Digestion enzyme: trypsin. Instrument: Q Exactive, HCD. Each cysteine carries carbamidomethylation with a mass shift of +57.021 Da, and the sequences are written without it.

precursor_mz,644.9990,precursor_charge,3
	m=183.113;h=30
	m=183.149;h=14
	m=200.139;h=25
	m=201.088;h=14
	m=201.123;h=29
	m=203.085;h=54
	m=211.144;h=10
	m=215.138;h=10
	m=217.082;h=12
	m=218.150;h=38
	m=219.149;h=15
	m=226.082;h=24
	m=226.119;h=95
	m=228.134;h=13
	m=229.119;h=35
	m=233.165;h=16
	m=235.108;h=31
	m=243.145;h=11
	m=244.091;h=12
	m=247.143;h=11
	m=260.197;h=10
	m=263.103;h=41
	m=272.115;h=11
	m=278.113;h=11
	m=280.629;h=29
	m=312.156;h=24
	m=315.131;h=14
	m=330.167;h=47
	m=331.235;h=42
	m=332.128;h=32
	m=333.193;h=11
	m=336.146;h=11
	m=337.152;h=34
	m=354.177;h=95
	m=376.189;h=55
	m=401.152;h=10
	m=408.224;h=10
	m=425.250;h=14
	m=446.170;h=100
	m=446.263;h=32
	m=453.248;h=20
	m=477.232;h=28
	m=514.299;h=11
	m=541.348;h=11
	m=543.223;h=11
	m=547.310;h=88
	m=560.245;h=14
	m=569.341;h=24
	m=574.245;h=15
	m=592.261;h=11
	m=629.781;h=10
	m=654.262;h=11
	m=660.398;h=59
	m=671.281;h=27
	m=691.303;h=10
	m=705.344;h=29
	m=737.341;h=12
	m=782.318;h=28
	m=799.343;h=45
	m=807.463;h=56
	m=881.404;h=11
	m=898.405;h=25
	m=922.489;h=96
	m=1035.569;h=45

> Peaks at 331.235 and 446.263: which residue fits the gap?
The peaks are 115.028 apart, matching aspartate (D) with residue mass 115.027.

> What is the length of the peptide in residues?
Length: 17 residues.

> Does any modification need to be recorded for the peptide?
None.

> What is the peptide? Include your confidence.
  MAENPQQVLDFLTDLAK (0.99)

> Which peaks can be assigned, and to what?
218.15 y2 +AK, 331.24 y3 +L, 446.26 y4 +D, 547.31 y5 +T, 660.40 y6 +L, 807.46 y7 +F, 922.49 y8 +D, 1035.57 y9 +L, 203.09 b2 +MA, 332.13 b3 +E, 446.17 b4 +N, 543.22 b5 +P, 671.28 b6 +Q, 799.34 b7 +Q, 898.41 b8 +V, 200.14 y2-H2O, 201.12 y2-NH3, 654.26 b6-NH3, 782.32 b7-NH3, 201.09 internal-AE, 215.14 internal-LT, 217.08 internal-TD, 226.08 internal-EN-H2O, 226.12 internal-PQ, 228.13 internal-QV, 229.12 internal-LD, 235.11 internal-DF-CO, 244.09 internal-EN, 263.10 internal-DF, 312.16 internal-LTD-H2O, 315.13 internal-AEN, 330.17 internal-LTD, 354.18 internal-PQQ, 376.19 internal-LDF, 453.25 internal-PQQV, 477.23 internal-DFLT

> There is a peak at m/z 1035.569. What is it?
m/z 1035.569 is identified as y9, representing the last 9 residues (LDFLTDLAK), charge 1+.

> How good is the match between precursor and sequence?
A theoretical m/z of 644.9960 puts the error at +4.6 ppm.

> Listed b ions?
b2, b3, b4, b5, b6, b7 and b8.

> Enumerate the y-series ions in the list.
y2, y3, y4, y5, y6, y7, y8 and y9.